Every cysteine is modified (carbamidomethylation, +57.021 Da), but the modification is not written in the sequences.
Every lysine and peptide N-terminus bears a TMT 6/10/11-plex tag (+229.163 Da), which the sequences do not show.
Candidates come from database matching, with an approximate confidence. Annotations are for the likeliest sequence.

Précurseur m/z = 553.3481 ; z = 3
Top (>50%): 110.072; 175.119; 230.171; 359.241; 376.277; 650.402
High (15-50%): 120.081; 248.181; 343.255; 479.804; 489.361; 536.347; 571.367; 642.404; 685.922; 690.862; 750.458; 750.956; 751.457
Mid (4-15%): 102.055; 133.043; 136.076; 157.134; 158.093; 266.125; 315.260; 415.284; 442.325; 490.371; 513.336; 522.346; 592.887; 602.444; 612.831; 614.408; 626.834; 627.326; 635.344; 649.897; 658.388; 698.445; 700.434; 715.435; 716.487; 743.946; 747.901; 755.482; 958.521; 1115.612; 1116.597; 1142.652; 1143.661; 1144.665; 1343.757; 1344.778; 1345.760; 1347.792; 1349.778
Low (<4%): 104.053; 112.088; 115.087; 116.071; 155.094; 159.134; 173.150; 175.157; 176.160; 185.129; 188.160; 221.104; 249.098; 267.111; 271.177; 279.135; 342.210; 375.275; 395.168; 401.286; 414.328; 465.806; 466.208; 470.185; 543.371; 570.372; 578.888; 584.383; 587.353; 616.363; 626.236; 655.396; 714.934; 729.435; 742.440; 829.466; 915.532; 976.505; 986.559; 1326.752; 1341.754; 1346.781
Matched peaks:
650.402 b(7)²⁺
230.171 whole tag
175.119 y(1)
359.241 y(3)
479.804 b(4)²⁺
536.347 b(5)²⁺
343.255 b(1)
685.922 b(8)²⁺
315.260 a(1)
700.434 y(6)
415.284 b(3)²⁺
158.093 y(1)-NH3
102.055 imm E
592.887 b(6)²⁺
658.388 y(9)²⁺
958.521 y(8)
271.177 y(2)-NH3
112.088 imm R-NH3
587.353 y(5)
342.210 y(3)-NH3
729.435 int. KEEL
Putative peptide: LKEELIDAIR, probability 99%
Elemental formula: C69[13C]8H134N16[15N]2O21
Share of listed intensity explained: 37%
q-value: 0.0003
From protein: Protein enabled homolog (ENAH, Q8N8S7)
Location: 573-582
Protein's organism: Homo sapiens
Neutral mass: 1657.022 Da
Residues whose order the peaks leave open: none

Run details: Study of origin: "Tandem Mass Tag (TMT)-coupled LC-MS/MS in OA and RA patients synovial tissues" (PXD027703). The sample was prepared from Homo sapiens. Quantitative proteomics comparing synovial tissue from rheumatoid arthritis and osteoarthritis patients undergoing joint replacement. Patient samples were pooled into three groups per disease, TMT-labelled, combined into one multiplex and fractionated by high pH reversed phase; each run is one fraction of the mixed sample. The sample: run type: fraction series; material: synovial tissue; mixed groups: rheumatoid arthritis pools and osteoarthritis pools; extract: high pH reversed-phase peptide fraction. The enzyme used for digestion was trypsin. Acquisition: HCD on Q Exactive.